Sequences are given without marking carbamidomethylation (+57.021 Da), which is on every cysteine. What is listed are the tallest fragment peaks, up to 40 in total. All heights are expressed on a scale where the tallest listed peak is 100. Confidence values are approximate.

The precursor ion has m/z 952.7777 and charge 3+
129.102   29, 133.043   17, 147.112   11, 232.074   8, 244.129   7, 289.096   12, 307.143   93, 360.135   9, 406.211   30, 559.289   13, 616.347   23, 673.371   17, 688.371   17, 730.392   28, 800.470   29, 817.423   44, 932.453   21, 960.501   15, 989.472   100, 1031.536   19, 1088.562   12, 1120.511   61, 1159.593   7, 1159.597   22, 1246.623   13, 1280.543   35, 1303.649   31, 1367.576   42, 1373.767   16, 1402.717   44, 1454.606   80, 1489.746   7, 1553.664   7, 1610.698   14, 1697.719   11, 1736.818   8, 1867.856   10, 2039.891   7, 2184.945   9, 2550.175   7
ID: IKDAMICAGASGVSSCMGDSGGPLVCKK (tentative)
Observed mass: 2855.311 Da
Peak identities: 129.102 y1-H2O; 133.043 Imm-C(cam); 147.112 y1; 559.289 b5; 2184.945 y22

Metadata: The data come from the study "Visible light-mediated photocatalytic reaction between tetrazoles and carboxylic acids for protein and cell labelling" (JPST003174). The protein sample was treated with trypsin for digestion. Fragmentation was done with HCD.